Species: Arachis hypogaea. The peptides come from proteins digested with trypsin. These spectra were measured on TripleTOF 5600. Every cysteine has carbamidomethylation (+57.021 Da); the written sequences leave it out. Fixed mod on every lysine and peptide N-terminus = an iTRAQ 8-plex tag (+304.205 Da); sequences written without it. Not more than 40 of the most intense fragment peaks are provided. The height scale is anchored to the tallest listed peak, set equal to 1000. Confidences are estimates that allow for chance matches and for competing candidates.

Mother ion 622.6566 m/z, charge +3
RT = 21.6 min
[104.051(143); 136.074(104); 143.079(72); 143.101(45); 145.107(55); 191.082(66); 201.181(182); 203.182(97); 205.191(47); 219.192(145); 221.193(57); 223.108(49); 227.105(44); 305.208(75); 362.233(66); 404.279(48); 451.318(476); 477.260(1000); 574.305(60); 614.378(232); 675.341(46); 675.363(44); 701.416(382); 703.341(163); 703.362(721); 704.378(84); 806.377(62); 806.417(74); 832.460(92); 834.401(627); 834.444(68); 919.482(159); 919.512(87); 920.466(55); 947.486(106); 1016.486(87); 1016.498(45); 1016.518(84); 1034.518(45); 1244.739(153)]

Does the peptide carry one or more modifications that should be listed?
No reportable modification.

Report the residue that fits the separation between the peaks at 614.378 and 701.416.
For a gap of 87.038, the match is serine (S), with residue mass 87.032.

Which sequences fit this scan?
{"GDPEMISMSYK": "99%"}

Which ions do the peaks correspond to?
- 451.318: y1
- 614.378: y2
- 701.416: y3
- 832.460: y4
- 919.482: y5
- 362.233: b1
- 477.260: b2
- 574.305: b3
- 703.362: b4
- 834.401: b5
- 947.486: b6
- 1034.518: b7
- 1016.498: b7-H2O
- 675.363: a4
- 227.105: internal PE
- 104.051: imm M
- 136.074: imm Y

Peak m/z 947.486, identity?
It is b6 at m/z 947.486: the first 6 residues (GDPEMI), charge 1+.